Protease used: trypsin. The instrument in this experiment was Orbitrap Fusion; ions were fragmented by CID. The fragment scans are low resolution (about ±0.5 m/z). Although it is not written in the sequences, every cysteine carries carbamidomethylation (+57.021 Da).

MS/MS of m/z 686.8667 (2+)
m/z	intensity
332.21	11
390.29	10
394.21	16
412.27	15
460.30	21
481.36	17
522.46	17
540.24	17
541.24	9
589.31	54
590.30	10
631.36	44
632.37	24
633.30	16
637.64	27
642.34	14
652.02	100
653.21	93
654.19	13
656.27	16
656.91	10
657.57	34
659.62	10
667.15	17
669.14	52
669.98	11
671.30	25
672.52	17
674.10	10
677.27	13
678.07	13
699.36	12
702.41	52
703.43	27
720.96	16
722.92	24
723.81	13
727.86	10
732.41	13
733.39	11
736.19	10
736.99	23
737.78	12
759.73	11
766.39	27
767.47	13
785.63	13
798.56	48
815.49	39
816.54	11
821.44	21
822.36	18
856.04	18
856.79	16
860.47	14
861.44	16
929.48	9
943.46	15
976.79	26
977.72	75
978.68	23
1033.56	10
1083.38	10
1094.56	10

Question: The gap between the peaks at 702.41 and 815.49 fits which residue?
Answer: The residue mass of leucine or isoleucine (L/I) is 113.08, which matches the gap of 113.08.

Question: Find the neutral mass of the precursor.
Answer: 1371.719 Da; that is (m/z − 1.00728) times 2.

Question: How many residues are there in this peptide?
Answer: Its length is 12 residues.

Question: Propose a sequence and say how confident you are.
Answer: {"EQATQIIEQANK": "almost certain, 99%"}

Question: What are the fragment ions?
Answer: 332.21 y3 | 412.27 b4-H2O | 460.30 y4 | 540.24 b5-H2O | 589.31 y5 | 590.30 y5 13C | 671.30 b6 | 702.41 y6 | 703.43 y6 13C | 766.39 b7-H2O | 767.47 b7-H2O 13C | 815.49 y7 | 816.54 y7 13C | 943.46 y8 | 1094.56 b10-H2O

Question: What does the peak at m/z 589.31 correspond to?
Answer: The ion y5 gives the peak at m/z 589.31; it corresponds to the last 5 residues (EQANK), charge 1+.

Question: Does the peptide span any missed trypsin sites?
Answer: No site was missed.